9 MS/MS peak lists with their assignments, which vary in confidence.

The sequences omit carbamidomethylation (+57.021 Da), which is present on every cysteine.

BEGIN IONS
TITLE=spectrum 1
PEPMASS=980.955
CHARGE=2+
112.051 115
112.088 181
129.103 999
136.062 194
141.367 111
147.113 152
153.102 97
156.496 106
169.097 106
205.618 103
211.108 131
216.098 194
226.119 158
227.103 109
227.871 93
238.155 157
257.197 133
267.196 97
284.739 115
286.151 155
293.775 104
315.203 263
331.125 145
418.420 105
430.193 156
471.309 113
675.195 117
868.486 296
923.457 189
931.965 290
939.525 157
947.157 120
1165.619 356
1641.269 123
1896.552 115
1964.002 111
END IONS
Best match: no peptide assigned

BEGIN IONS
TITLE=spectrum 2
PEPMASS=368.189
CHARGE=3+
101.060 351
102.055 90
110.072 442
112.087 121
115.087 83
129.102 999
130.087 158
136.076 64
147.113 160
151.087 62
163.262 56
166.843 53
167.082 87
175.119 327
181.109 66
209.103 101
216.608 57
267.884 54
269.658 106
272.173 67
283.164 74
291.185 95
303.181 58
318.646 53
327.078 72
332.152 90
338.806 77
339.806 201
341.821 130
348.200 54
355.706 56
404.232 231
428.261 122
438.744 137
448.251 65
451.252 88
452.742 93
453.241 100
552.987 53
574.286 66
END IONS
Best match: KS[Phospho]PEIHRR (very strong)
Matched intensity: 29%
Annotated peaks: 110.072 [imm H] | 175.119 [y1] | 404.232 [y6++] | 438.744 [y7-H3PO4++] | 112.087 [imm R-NH3] | 291.185 [y4++] | 102.055 [imm E] | 451.252 [y3-NH3] | 355.706 [y5++]

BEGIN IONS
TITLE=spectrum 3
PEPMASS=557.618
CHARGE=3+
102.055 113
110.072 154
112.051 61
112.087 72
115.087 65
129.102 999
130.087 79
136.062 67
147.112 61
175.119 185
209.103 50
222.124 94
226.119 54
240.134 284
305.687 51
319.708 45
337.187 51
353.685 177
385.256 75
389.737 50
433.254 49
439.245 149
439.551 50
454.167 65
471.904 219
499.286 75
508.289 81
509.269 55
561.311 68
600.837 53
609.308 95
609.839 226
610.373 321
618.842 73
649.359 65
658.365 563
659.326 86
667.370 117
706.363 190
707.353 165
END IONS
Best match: no reliable match

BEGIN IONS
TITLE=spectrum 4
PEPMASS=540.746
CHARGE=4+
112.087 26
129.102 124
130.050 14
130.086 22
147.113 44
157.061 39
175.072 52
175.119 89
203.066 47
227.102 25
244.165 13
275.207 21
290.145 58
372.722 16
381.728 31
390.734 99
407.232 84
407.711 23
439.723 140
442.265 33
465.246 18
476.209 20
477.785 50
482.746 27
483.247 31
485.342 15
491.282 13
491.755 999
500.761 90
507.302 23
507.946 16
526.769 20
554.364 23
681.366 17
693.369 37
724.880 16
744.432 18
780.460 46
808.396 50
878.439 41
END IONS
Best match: unknown

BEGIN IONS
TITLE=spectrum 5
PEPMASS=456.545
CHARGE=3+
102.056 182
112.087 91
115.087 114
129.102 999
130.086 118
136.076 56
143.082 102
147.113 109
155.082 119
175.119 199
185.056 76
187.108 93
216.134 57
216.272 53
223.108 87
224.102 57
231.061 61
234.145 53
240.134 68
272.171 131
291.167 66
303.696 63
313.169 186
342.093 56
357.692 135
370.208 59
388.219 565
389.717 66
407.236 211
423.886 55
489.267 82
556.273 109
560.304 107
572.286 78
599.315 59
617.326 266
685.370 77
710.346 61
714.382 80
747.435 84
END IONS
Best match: AKGSET[Phospho]PGATPGSK (moderate); else AKGS[Phospho]ETPGATPGSK (very weak)
Protein: Splicing factor 3B subunit 1 (SF3B1, O75533); Residues: 239-252
Annotated peaks for the first candidate: 129.102 [y1-H2O] | 388.219 [y4] | 617.326 [y7] | 102.056 [imm E] | 357.692 [y8++] | 130.086 [y1-NH3] | 556.273 [b6-H3PO4] | 147.113 [y1] | 560.304 [y6] | 489.267 [y5] | 714.382 [y8] | 240.134 [b3-NH3] | 291.167 [y3] | 710.346 [b8-H3PO4] | 599.315 [y7-H2O] | 370.208 [y4-H2O] | 216.134 [y2-H2O] | 423.886 [prec-H3PO4+++] | 234.145 [y2]

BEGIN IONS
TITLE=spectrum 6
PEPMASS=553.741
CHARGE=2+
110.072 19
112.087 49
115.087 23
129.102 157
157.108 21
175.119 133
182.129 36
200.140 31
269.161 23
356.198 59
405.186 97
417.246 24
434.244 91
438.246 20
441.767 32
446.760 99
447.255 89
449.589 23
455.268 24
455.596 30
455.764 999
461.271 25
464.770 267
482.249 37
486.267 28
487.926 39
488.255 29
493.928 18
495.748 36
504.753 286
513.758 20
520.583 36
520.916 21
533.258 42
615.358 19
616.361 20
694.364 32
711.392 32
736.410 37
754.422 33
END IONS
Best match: none found

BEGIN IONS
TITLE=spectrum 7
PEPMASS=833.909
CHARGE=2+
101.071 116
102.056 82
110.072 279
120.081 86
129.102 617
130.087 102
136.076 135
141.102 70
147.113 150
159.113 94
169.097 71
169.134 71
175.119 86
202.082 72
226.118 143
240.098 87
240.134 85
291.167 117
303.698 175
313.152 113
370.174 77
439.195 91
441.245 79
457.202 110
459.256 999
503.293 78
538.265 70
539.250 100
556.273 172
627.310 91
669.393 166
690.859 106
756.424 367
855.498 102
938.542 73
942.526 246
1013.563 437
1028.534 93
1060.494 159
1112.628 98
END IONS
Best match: S[Phospho]VSSNVASVSPIPAGSK (weak); else SVSS[Phospho]NVASVSPIPAGSK (very weak); else SVS[Phospho]SNVASVSPIPAGSK (very weak)
Protein: Cytoplasmic dynein 1 light intermediate chain 1 (DYNC1LI1, Q9Y6G9); Residues: 412-428
Annotated peaks for the first candidate: 459.256 [y5] | 129.102 [y1-H2O] | 1013.563 [y11] | 756.424 [y8] | 942.526 [y10] | 556.273 [b6-H3PO4] | 669.393 [y7] | 147.113 [y1] | 226.118 [int PAG] | 291.167 [y3] | 313.152 [int PAGS] | 457.202 [b5-H3PO4] | 855.498 [y9] | 130.087 [y1-NH3] | 1112.628 [y12] | 627.310 [b7-H3PO4] | 441.245 [y5-H2O] | 202.082 [int SN] | 169.097 [b2-H3PO4]

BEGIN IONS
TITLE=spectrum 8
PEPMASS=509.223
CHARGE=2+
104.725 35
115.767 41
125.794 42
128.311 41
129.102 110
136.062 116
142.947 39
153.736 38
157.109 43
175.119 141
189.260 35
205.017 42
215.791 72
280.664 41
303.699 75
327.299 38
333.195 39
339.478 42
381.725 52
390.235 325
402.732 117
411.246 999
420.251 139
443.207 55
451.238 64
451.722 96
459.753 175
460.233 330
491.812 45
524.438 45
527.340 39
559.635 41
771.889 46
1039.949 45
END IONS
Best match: not identified

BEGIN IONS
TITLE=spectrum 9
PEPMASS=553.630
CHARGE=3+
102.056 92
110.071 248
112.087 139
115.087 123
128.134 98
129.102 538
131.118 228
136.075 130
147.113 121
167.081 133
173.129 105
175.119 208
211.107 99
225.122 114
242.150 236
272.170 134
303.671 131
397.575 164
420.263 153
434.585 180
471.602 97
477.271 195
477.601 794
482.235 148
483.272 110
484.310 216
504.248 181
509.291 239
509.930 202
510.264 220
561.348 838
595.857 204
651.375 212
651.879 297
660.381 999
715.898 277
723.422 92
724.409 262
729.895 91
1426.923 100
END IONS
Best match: IQES[Phospho]PGKVAAGRLPR (very strong)
Matched intensity: 40%; Protein: DNA replication licensing factor MCM2 (MCM2, P49736); Residues: 378-392
Annotated peaks: 660.381 [y13-H3PO4++] | 561.348 [y11++] | 724.409 [y14-H3PO4++] | 242.150 [b2] | 484.310 [y9++] | 175.119 [y1] | 595.857 [y12-H3PO4++] | 420.263 [y8++] | 112.087 [imm R-NH3] | 272.170 [y2] | 225.122 [b2-NH3] | 102.056 [imm E] | 723.422 [y7-NH3]

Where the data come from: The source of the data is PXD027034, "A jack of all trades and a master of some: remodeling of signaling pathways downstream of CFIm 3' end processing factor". The sample analysed here came from Homo sapiens. What were the spectra measured on? Q Exactive HF.